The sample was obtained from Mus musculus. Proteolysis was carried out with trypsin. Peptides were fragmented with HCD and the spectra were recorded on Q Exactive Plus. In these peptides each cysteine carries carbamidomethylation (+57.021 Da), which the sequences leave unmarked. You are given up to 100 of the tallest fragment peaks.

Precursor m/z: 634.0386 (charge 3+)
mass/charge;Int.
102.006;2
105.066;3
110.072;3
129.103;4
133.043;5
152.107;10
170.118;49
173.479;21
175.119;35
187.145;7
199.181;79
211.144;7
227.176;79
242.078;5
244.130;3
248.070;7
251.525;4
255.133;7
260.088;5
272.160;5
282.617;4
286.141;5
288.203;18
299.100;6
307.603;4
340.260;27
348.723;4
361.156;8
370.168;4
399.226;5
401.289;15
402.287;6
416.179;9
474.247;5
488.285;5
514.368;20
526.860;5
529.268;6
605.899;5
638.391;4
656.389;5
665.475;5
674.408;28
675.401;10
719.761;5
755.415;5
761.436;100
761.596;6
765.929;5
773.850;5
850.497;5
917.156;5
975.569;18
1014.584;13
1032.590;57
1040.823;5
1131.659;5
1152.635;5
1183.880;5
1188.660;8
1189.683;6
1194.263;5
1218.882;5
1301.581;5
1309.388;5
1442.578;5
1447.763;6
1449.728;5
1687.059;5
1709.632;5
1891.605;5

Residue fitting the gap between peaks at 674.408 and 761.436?
A difference of 87.028 is observed; it matches serine (S), residue mass 87.032.

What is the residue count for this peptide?
17 residues long.

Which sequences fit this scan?
1. LLLIGDSGVGK(hib)SCLLLR (90%)

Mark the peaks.
133.043,imm(C(cam))
175.119,y1
199.181,a2
227.176,b2
242.078,GDS-18 internal
244.130,SGV internal
248.070,SC internal
260.088,GDS internal
272.160,GK(hib) internal
286.141,IGD internal
288.203,y2
340.260,b3
361.156,SCL internal
399.226,LIGD internal
401.289,y3
488.285,y7^2
514.368,y4
674.408,y5
761.436,y6
850.497,b9-18
975.569,y7
1014.584,y8-18
1032.590,y8
1131.659,y9
1447.763,y13

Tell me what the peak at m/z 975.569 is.
m/z 975.569 corresponds to y7, i.e. the last 7 residues (KSCLLLR), charge 1+.